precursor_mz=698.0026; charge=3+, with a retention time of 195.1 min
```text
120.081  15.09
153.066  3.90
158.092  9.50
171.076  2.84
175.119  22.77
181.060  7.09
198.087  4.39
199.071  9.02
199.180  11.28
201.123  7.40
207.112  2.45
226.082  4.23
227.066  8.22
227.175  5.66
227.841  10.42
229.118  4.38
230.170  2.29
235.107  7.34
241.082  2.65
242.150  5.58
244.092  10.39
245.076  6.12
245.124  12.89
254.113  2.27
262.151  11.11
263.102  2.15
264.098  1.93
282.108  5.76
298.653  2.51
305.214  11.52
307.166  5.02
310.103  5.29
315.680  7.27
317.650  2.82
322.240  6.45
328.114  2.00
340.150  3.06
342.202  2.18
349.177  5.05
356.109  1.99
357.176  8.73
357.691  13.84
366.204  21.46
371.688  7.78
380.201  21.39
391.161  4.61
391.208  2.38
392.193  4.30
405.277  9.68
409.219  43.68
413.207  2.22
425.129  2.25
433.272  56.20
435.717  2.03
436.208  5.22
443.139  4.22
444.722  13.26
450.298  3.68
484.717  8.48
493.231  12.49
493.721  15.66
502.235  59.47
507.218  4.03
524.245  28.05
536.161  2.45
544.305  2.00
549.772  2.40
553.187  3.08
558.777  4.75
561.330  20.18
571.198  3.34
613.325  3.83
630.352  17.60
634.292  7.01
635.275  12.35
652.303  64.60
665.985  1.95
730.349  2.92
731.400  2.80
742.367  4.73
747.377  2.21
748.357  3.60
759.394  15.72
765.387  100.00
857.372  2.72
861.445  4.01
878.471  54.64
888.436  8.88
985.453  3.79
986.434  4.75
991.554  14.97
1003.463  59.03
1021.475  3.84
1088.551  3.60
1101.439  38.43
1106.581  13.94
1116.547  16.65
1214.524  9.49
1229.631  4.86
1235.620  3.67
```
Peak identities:
mz,ion
175.119,y1
262.151,y2
409.219,y3
524.245,y4
652.303,y5
765.387,y6
878.471,y7
991.554,y8
1106.581,y9
1235.620,y10
433.272,b1
561.330,b2
857.372,b4
1101.439,b6
1214.524,b7
158.092,y1-NH3
245.124,y2-NH3
391.208,y3-H2O
392.193,y3-NH3
507.218,y4-NH3
254.113,y4-NH3²⁺
634.292,y5-H2O
635.275,y5-NH3
317.650,y5-H2O²⁺
747.377,y6-H2O
748.357,y6-NH3
861.445,y7-NH3
544.305,b2-NH3
630.352,b3-H3PO4
759.394,b4-H3PO4
888.436,b5-H3PO4
1003.463,b6-H3PO4
1116.547,b7-H3PO4
1229.631,b8-H3PO4
405.277,a1
199.180,internal LL-CO
201.123,internal DL-CO
207.112,internal FS-CO
227.066,internal ED-H2O
227.175,internal LL
229.118,internal DL
235.107,internal FS
242.150,internal LQ
244.092,internal QD
245.076,internal ED
263.102,internal DF
342.202,internal DLL
357.176,internal LQD
391.161,internal QDF
120.081,immonium F
305.214,whole tag
Assignment: (tmtpro)-QQS(ph)EEDLLLQDFSR
Confidence in the match: confident, 99%
PTMs: a TMTpro tag on the N-terminus and phosphorylation on S3
Elemental formula: C80[13C]7H140N21[15N]2O34P
Precursor mass error: +0.6 ppm
Share of listed intensity explained: 70%
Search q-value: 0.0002
Protein: Translocon-associated protein subunit gamma (SSR3, Q9UNL2)
Neutral mass: 2090.986 Da

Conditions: Source organism: Homo sapiens. Sample details: method: TMTpro 18-plex, Orbitrap HCD MS2. The digest was prepared with trypsin. Fragmented by HCD.